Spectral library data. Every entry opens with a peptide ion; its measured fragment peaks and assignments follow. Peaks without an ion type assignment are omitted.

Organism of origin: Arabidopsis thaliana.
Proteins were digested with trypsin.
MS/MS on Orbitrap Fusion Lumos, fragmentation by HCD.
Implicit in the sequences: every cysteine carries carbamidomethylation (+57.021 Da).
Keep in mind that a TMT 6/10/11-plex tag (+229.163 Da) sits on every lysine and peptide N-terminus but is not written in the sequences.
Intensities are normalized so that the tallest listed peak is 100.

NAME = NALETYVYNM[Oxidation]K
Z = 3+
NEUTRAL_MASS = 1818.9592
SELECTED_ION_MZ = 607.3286
|M/Z|Abundance (%)|ion|
|-----|-----|-----|
|136.076|100|Imm-Y|
|230.171|19|whole tag|
|278.114|5|int(YN)|
|319.182|7|y_3(2+)|
|344.214|3|b_1|
|376.277|37|y_1|
|392.200|3|y_4-17(2+)|
|400.713|5|y_4(2+)|
|415.251|14|b_2|
|459.314|15|y_2-64|
|523.312|22|y_2|
|528.336|22|b_3|
|573.357|28|y_3-64|
|620.329|5|y_3-17|
|629.386|3|a_4|
|637.355|24|y_3|
|657.378|34|b_4|
|730.433|4|a_5|
|736.421|35|y_4-64|
|740.415|40|b_5-18|
|758.425|66|b_5|
|783.393|8|y_4-17|
|800.418|23|y_4|
|835.489|7|y_5-64|
|893.493|13|a_6|
|899.487|5|y_5|
|903.479|15|b_6-18|
|921.489|53|b_6|
|992.566|3|a_7|
|1020.556|24|b_7|
$$$$
Certainty: confident